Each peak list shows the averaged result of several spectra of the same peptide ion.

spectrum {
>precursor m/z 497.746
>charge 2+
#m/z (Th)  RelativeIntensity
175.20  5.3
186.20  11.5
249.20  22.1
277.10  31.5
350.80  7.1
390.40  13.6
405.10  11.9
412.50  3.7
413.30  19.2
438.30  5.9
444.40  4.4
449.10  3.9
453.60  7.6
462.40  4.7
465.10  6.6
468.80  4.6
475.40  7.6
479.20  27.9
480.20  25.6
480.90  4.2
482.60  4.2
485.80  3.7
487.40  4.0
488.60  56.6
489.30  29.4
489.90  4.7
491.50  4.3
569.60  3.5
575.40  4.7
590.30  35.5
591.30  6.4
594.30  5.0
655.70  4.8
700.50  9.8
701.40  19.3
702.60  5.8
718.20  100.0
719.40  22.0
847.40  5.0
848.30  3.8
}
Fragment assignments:
- a2, 249.20
- b2, 277.10
- y3, 390.40
- b3, 405.10
- prec-H2O^2, 488.60
- y5, 590.30
- y5 M+1, 591.30
- b6-H2O or y6-NH3, 701.40
- y6, 718.20
- y7, 847.40
Hits:
- FEQSLNEK (99%)
Modified residues: none | Molecular formula: C43H67N11O16 | Calculated mass: 993.4767 Da | Matched intensity: 54% | Cleavages seen: 4 of 7 | Protein match: CWF19-like protein mug161 (mug161, Q10414) | Location: 136-143 | Taxon: Schizosaccharomyces pombe | Order not fixed by the main ion series: S4-L5, N6-K8

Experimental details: Sample species: Schizosaccharomyces pombe. Fragmented using CID. Expect fragment mass errors of up to 0.5 m/z.